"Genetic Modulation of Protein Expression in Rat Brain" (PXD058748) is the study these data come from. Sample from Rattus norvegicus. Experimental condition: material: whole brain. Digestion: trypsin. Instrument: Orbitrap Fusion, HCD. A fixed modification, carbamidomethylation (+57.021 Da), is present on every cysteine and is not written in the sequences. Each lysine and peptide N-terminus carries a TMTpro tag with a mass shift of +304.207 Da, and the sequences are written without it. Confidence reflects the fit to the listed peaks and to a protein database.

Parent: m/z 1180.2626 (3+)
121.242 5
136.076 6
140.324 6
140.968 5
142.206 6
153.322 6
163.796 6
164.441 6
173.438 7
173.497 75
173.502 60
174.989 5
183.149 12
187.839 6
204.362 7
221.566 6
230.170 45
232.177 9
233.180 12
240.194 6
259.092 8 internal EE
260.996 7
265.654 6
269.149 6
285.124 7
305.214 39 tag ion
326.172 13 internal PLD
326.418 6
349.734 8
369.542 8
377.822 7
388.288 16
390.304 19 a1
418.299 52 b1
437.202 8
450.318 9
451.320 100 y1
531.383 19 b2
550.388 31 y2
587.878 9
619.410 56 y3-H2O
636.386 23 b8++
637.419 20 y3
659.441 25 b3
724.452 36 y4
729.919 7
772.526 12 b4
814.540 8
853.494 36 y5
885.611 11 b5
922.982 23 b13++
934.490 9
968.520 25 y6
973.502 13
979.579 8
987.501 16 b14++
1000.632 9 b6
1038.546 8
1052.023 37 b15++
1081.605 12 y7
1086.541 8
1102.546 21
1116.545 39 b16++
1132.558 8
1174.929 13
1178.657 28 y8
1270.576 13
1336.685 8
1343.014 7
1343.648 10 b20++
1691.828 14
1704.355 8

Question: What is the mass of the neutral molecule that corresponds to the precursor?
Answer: 3537.766 Da. Working: subtract the proton mass 1.00728 from the m/z, then multiply by 3.

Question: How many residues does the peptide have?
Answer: The peptide has 25 residues.

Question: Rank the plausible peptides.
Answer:
1. LLQIIDRDGEEEEEEEEPLDESSVK, near certain

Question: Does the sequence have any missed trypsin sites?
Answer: 1 in total, after R7.

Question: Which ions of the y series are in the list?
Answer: y1, y2, y3, y4, y5, y6, y7 and y8.

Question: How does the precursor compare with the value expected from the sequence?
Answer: Referenced to the computed m/z of 1180.2642, the error is -1.3 ppm.